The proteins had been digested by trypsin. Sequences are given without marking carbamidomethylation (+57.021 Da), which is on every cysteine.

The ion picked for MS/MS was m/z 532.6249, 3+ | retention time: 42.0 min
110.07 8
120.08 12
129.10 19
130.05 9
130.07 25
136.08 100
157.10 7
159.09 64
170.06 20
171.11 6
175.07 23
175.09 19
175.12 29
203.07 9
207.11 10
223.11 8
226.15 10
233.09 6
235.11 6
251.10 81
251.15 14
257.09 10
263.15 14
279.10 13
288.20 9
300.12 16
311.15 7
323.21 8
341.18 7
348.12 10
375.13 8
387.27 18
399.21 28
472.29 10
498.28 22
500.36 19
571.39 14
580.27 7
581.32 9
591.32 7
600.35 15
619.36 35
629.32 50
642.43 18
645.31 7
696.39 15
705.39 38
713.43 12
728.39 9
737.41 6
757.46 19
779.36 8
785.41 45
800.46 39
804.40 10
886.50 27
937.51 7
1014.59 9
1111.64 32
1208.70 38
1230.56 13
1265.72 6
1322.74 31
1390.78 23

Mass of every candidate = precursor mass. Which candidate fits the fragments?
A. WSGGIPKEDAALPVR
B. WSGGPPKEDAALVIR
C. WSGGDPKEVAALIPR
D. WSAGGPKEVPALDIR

The answer is WSGGPPKEDAALVIR, option B. The b and y ions that match come to 5 for A, 14 for B, 5 for C and 4 for D.

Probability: 0.99
Peaks accounted for: {"y1": 175.12, "y2": 288.20, "y3": 387.27, "y4": 500.36, "y5": 571.39, "y6": 642.43, "y7": 757.46, "y8": 886.50, "y9": 1014.59, "y10": 1111.64, "y11": 1208.70, "y12": 1265.72, "y13": 1322.74, "y14++": 705.39, "internal PPK": 323.21, "immonium W": 159.09}
Further peaks fit a co-eluting peptide: DYASPSDPKDIHSLQSLPR/4 at m/z 532.27, with b2 279.10, y4 472.29, y5 600.35, y6 713.43, y7 800.46, y12 1390.78